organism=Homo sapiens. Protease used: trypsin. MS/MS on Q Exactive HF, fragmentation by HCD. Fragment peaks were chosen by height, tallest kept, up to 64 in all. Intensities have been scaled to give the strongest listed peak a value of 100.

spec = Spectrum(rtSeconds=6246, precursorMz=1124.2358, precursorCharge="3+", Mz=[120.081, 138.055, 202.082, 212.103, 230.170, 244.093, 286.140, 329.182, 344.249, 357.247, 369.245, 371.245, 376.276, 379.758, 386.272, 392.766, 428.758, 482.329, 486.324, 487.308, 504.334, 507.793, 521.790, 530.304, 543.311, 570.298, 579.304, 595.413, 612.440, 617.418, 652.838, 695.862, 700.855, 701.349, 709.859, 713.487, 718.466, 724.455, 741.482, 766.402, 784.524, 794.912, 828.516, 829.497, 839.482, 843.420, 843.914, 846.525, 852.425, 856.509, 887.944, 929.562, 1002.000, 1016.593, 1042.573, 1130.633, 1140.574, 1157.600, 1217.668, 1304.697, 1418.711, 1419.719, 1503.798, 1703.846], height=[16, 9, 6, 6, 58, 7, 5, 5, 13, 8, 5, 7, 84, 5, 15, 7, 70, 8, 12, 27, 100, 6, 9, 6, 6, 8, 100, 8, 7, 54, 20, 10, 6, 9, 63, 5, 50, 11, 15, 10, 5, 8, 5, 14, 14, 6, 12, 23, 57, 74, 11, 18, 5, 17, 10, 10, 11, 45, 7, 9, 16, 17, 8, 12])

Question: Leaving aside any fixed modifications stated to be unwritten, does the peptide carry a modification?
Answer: Yes. Present: a TMT 6/10/11-plex tag on the N-terminus, oxidation on M21 and a TMT 6/10/11-plex tag on K26.

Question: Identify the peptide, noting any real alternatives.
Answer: [TMT6plex]-RLLEDGEDFNLGDALDSSNSM[Oxidation]QTIQK[TMT6plex] [very high]

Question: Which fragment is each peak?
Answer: 376.276: y1; 504.334: y2; 617.418: y3; 718.466: y4; 846.525: y5; 386.272: b1; 612.440: b3; 741.482: b4; 371.245: b4++; 856.509: b5; 428.758: b5++; 1042.573: b7; 521.790: b7++; 1157.600: b8; 579.304: b8++; 652.838: b9++; 1418.711: b10; 709.859: b10++; 766.402: b11++; 794.912: b12++; 1703.846: b13; 852.425: b13++; 887.944: b14++; 1002.000: b16++; 486.324: y2-H2O; 487.308: y2-NH3; 828.516: y5-H2O; 829.497: y5-NH3; 929.562: y6-CH4SO; 1016.593: y7-CH4SO; 1130.633: y8-CH4SO; 1217.668: y9-CH4SO; 1304.697: y10-CH4SO; 1419.719: y11-CH4SO; 482.329: b2-NH3; 595.413: b3-NH3; 724.455: b4-NH3; 839.482: b5-NH3; 1140.574: b8-NH3; 570.298: b8-H2O++; 700.855: b10-H2O++; 701.349: b10-NH3++; 843.420: b13-H2O++; 843.914: b13-NH3++; 713.487: a4; 202.082: int(SN); 244.093: int(GDA); 286.140: int(LGD); 120.081: immonium F; 230.170: tag ion

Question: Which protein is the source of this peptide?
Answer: Keratin, type I cytoskeletal 18 (KRT18, P05783), residues 382 to 407.

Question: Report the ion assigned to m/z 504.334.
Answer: The ion observed at m/z 504.334 is y2. It represents the last 2 residues (QK), charge 1+.

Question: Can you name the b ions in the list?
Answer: b1, b3, b4, b5, b7, b8, b9, b10, b11, b12, b13, b14 and b16.